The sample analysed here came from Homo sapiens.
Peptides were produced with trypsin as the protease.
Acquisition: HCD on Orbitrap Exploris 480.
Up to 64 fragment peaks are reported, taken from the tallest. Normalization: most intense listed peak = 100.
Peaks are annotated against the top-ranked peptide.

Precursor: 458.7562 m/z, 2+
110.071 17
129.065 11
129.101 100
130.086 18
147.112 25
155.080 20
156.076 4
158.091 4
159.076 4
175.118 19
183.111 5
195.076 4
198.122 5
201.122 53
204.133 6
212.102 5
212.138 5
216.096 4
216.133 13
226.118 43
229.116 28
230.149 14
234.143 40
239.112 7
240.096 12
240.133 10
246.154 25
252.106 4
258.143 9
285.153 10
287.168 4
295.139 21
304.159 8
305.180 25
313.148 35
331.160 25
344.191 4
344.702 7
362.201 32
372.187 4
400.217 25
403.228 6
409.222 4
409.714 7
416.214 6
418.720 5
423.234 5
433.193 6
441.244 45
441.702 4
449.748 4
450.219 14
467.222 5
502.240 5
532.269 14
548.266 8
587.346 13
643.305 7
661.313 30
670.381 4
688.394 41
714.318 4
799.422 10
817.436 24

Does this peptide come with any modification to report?
No reportable modification.

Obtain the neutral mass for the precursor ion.
M = (m/z − 1.00728) × 2 = 915.498 Da.

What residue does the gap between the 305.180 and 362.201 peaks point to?
Between the peaks lies a gap of 57.021, matching glycine (G), for which the residue mass is 57.021.

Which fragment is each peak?
y1 at 147.112; y2 at 234.143; y3 at 305.180; y4 at 362.201; y6 at 587.346; y7 at 688.394; y7²⁺ at 344.702; y8 at 817.436; y8²⁺ at 409.222; b2 at 229.116; y1-H2O at 129.101; y1-NH3 at 130.086; y2-H2O at 216.133; y3-H2O at 287.168; y4-H2O at 344.191; y5-H2O at 441.244; y7-H2O at 670.381; y8-H2O at 799.422; y8-H2O²⁺ at 400.217; a2 at 201.122; p-H2O²⁺ at 449.748; GA internal at 129.065; PG internal at 155.080; AS internal at 159.076; TK-H2O internal at 212.138; GAS internal at 216.096; PGA internal at 226.118; TK internal at 230.149; PGAS internal at 313.148

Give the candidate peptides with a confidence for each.
VETKPGASK
ID confidence: almost certain, 99%
Lower-ranked matches: none found

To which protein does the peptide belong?
Histone H1.1 (H1-1, Q02539), residues 117 to 125.

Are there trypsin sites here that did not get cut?
No missed cleavages.

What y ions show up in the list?
y1, y2, y3, y4, y6, y7 and y8.